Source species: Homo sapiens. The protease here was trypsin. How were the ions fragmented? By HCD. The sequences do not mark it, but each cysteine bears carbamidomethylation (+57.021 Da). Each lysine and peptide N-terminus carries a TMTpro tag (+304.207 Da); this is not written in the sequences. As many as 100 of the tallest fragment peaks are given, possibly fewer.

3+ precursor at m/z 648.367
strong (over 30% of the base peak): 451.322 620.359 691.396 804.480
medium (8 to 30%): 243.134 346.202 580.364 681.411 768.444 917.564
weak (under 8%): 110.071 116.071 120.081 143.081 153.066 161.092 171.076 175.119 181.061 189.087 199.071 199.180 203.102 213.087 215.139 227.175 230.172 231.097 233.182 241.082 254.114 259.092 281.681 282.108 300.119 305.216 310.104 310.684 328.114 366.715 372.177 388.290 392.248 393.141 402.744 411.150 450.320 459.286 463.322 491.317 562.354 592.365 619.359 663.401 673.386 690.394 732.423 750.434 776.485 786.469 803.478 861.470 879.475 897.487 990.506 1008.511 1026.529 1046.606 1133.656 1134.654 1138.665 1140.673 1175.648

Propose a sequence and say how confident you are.
1. SVEAILEESTEK (confidence 99%)

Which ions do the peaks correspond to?
451.322 y1+ +K, 580.364 y2+ +E, 681.411 y3+ +T, 768.444 y4+ +S, 897.487 y5+ +E, 1026.529 y6+ +E, 392.248 b1+ +S, 491.317 b2+ +V, 620.359 b3+ +E, 691.396 b4+ +A, 804.480 b5+ +I, 917.564 b6+ +L, 1046.606 b7+ +E, 1175.648 b8+ +E, 562.354 y2-H2O+, 281.681 y2-H2O++, 663.401 y3-H2O+, 750.434 y4-H2O+, 879.475 y5-H2O+, 1008.511 y6-H2O+, 673.386 b4-H2O+, 786.469 b5-H2O+, 463.322 a2+, 592.365 a3+, 776.485 a5+, 161.092 ST-CO internal, 171.076 ST-H2O internal, 189.087 ST internal, 199.180 IL-CO internal, 203.102 TE-CO internal, 213.087 TE-H2O internal, 215.139 LE-CO internal, 227.175 IL internal, 231.097 TE internal, 241.082 EE-H2O internal, 243.134 LE internal, 259.092 EE internal, 372.177 LEE internal, 305.216 intact tag